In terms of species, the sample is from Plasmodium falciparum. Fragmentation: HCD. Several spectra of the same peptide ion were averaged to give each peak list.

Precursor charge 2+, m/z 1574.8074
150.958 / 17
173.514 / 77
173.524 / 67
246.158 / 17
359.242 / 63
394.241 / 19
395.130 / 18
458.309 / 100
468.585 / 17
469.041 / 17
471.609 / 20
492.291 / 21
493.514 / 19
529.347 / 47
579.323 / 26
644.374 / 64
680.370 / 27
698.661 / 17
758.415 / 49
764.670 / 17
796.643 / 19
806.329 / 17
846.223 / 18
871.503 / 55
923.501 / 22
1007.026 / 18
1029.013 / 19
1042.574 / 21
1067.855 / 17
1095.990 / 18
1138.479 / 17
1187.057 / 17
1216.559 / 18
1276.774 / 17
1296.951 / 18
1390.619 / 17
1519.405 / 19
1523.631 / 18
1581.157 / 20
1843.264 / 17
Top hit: [iTRAQ4plex]-TIVADNLSTPFATNLC[Carbamidomethyl]FATTSVTSGSGK[iTRAQ4plex]
P(correct): 90%
Runners-up: none found
Mods: an iTRAQ 4-plex tag on the N-terminus, carbamidomethylation on C16 and an iTRAQ 4-plex tag on K28; Chemical formula: C131[13C]6H222N34[15N]2O46S; Share of listed intensity explained: 42%; Cleavages seen: 10 of 27; From protein: P-type sodium-transporting ATPase4 (ATP4, A0A143ZZK9); Organism: Plasmodium falciparum; Order not shown by the fragments: S8-V22, G25-K28
Fragment ions: y(4) 492.291; y(5) +S 579.323; y(6) +T 680.370; b(1) +[iTRAQ4plex]-T 246.158; b(2) +I 359.242; b(3) +V 458.309; b(4) +A 529.347; b(5) +D 644.374; b(6) +N 758.415; b(7) +L 871.503